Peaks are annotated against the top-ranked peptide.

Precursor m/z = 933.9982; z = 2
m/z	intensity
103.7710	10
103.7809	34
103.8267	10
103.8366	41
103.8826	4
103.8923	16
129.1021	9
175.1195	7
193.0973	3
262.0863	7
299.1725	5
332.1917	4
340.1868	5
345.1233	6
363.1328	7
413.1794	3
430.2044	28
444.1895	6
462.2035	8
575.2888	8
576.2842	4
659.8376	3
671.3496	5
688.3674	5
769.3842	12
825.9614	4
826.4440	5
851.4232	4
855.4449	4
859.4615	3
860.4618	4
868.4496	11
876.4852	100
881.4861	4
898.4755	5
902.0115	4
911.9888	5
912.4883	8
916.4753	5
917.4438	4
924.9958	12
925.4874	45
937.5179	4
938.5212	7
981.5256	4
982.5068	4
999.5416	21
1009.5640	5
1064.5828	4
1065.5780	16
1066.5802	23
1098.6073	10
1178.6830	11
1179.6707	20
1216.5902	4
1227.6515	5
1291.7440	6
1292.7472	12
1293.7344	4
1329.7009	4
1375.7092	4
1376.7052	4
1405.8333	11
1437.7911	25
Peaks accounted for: 175.1195 = y1 | 999.5416 = y9 | 1098.6073 = y10 | 1227.6515 = y11 | 1437.7911 = y13 | 825.9614 = y15++ | 876.4852 = y16++ | 430.2044 = b4 | 769.3842 = b7 | 868.4496 = b8 | 1064.5828 = b10 | 982.5068 = y9-NH3 | 413.1794 = b4-NH3 | 851.4232 = b8-NH3 | 924.9958 = prec-H2O++ | 925.4874 = prec-NH3++ | 340.1868 = int PIE
Possible peptides:
1. DTGRPIEVPVGQC(pam)VLGR (65%)
Precursor neutral mass: 1865.982 Da

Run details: The sample was obtained from Akkermansia muciniphila ATCC BAA-835. Conditions of this sample: strain: MucT (ATCC BAA-835); material: cells; medium: basal medium; treatment: vehicle control; time: 12 h. Digest: trypsin. The peptide ions were fragmented by HCD; the mass spectrometer was Orbitrap Exploris 480.